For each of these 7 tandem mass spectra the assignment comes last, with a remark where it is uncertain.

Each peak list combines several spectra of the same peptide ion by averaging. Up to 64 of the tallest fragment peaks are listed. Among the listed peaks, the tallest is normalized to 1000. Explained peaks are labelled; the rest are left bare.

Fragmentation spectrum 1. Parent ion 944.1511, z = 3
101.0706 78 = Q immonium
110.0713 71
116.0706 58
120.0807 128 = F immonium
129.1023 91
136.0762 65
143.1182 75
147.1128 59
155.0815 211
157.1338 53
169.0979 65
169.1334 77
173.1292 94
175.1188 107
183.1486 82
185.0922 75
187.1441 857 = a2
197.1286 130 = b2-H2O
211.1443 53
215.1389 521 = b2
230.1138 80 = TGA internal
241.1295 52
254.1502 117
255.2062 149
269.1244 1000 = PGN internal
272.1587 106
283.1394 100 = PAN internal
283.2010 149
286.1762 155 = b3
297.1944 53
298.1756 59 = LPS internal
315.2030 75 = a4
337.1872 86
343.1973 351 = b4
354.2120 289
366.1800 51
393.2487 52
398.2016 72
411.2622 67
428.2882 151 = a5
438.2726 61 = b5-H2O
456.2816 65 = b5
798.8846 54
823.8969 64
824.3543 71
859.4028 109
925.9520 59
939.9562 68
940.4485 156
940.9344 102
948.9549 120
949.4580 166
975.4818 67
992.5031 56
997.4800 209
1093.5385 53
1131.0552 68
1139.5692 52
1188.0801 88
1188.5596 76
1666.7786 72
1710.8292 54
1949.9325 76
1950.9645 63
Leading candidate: TLAGLPGNLPSVTGASQETVLGAIFPANP + a potassium ion in place of a proton (+37.956 Da) (site open) (low, 60%)

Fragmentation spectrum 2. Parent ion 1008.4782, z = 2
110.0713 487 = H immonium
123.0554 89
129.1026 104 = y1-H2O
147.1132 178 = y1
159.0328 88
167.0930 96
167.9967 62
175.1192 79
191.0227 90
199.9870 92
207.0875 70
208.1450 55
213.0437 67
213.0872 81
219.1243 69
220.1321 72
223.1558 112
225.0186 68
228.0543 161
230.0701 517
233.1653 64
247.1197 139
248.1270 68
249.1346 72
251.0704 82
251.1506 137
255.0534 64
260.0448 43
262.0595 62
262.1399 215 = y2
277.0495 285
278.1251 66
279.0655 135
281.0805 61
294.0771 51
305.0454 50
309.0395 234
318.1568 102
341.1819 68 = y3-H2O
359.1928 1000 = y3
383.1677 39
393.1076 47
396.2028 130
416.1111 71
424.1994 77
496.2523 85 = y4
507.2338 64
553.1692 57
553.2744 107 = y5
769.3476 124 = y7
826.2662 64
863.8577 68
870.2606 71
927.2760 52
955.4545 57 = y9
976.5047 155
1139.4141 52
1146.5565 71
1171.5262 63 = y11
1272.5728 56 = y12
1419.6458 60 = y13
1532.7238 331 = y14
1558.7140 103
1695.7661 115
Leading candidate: M[Oxidation]AKHLFTSESVSEGHPDK (very high, 98%)

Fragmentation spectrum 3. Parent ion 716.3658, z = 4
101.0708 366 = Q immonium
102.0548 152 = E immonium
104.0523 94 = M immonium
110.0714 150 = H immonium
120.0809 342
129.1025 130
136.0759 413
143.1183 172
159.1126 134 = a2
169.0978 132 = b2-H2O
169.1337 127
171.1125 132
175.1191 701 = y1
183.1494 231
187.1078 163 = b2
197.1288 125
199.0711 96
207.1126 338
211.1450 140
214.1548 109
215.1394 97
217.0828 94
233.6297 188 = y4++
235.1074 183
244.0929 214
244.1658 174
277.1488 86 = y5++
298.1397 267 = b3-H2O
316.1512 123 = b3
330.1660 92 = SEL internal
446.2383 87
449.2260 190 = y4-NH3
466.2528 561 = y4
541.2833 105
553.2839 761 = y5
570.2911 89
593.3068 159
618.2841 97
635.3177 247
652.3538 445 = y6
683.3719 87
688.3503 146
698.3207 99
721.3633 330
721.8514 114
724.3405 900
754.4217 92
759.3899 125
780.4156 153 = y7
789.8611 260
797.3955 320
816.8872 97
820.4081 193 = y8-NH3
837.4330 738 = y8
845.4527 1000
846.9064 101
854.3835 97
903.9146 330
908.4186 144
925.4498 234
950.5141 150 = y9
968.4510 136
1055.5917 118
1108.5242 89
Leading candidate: VSELQIPVNAGSVDM[Oxidation]LDQLGQVSPGHR (high, 90%)

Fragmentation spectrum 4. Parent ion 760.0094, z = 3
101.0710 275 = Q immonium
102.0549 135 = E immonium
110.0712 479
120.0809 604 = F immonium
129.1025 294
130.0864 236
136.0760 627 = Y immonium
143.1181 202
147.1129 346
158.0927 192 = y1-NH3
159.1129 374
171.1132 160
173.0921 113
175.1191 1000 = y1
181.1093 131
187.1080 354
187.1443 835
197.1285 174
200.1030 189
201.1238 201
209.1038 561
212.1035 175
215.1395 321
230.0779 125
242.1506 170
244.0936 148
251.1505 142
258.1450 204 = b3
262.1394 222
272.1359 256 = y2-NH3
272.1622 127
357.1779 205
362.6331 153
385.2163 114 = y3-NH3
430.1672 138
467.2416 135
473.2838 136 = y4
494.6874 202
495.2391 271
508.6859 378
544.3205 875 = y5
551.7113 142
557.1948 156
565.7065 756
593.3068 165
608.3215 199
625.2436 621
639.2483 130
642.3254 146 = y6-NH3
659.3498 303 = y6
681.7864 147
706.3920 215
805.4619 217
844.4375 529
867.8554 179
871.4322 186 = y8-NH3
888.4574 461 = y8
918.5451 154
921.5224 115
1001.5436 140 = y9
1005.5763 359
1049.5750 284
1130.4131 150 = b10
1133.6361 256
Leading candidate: SGLNAENYENFIQTDAAINR, carrying a potassium ion in place of a proton (+37.956 Da) at an undetermined site (high, 90%)

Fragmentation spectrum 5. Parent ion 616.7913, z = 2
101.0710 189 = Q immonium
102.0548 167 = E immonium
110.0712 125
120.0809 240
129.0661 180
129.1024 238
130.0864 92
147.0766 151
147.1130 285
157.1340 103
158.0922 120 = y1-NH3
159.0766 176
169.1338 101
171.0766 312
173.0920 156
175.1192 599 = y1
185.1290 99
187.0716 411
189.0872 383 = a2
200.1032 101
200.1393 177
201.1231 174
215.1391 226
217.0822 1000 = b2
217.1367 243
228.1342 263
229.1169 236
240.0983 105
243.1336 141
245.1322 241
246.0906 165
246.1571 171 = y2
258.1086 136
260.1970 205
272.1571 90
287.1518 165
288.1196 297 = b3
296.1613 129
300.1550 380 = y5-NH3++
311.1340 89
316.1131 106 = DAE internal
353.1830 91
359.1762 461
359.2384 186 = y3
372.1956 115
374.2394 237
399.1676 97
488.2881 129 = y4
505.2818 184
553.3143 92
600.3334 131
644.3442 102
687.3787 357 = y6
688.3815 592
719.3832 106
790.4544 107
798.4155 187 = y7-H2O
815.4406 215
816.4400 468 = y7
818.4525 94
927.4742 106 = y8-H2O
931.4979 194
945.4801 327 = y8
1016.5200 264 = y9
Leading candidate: TDAEQ[Deamidated]AQELAR (high, 90%) or TDAEQAQ[Deamidated]ELAR (very low, 10%)
Same sequence; the site is what is uncertain.

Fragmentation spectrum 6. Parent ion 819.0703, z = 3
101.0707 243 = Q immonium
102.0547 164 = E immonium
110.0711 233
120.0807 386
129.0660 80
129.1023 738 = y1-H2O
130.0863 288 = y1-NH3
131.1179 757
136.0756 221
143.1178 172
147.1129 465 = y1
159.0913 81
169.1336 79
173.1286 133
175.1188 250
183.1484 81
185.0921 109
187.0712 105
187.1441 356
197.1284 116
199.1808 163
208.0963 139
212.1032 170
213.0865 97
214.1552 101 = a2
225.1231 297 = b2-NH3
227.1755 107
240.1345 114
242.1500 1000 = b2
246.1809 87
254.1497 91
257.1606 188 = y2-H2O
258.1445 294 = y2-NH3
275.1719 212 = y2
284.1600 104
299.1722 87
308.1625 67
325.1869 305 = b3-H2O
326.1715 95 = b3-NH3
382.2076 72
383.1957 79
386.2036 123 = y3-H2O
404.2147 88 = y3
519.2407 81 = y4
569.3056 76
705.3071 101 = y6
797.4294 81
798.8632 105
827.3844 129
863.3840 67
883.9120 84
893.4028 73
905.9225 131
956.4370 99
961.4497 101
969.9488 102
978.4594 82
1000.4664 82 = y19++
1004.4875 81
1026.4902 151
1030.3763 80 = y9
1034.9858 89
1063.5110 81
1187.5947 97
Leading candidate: LQTLGLTQGTVVTISAEGEDEQK, carrying a potassium ion in place of a proton (+37.956 Da) at an undetermined site (high, 90%)

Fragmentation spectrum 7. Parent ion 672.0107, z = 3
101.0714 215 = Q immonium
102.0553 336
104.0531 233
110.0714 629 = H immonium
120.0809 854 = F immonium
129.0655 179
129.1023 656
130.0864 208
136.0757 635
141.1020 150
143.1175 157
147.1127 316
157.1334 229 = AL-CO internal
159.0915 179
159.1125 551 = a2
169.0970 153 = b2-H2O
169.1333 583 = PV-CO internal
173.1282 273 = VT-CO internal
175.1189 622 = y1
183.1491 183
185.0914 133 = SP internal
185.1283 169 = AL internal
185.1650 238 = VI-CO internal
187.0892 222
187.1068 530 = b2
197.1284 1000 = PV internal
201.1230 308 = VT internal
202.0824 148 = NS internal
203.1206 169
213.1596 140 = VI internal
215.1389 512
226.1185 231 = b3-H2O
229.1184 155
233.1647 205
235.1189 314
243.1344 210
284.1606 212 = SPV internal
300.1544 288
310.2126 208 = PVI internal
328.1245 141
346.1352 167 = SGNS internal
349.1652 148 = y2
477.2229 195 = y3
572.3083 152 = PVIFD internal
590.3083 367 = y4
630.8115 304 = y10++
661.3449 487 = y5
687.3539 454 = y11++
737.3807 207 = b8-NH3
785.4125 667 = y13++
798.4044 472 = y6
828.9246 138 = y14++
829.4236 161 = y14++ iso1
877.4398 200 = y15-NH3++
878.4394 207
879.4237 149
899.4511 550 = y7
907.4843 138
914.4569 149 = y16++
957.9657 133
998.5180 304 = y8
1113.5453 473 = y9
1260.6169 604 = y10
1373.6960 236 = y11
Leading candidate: VSGNSPVIFDVTHALQC[Propionamide]R (very high, 99%)

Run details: Source organism: Escherichia coli. Fragmentation by HCD.